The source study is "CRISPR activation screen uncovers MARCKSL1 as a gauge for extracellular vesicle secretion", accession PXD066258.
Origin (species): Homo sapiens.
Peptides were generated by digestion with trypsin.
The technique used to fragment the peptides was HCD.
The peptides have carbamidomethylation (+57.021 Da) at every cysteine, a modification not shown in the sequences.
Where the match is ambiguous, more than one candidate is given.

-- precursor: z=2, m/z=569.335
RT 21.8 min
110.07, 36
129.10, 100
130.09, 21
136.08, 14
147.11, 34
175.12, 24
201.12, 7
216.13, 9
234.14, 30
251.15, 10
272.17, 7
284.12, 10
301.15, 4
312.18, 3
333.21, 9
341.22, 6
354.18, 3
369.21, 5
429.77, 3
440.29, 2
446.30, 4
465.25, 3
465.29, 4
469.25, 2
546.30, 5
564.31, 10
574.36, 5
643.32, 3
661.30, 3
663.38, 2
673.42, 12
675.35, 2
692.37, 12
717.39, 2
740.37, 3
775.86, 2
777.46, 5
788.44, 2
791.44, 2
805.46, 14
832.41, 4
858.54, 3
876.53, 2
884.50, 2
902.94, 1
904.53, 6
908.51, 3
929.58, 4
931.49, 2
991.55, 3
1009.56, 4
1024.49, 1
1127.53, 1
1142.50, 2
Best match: (pyro)-QPAGKVQIVSK (confidence 99%)
Modifications: cyclisation to pyroglutamate on the N-terminus
Elemental formula: C51H88N14O15
Share of listed intensity explained: 66%
Bonds covered: 8 of 10
Source protein: Microtubule-associated protein 4 (MAP4, P27816)
Taxon: Homo sapiens
Precursor neutral mass: 1136.655 Da
Residues whose order the peaks leave open: Q1-P2, G4-K5
Explained peaks: y1-H2O = 129.10, y1-NH3 = 130.09, y1 = 147.11, y2-H2O = 216.13, y2 = 234.14, y3 = 333.21, internal VQI = 341.22, y8^2 = 429.77, internal VQIV = 440.29, y4 = 446.30, b5 = 465.25, y9^2 = 465.29, b6-H2O = 546.30, b6 = 564.31, y5 = 574.36, y6 = 673.42, b7-NH3 = 675.35, b7 = 692.37, a8 = 777.46, b8-NH3 = 788.44, b8 = 805.46, y8 = 858.54, a9 = 876.53, b9 = 904.53, y9 = 929.58, b10 = 991.55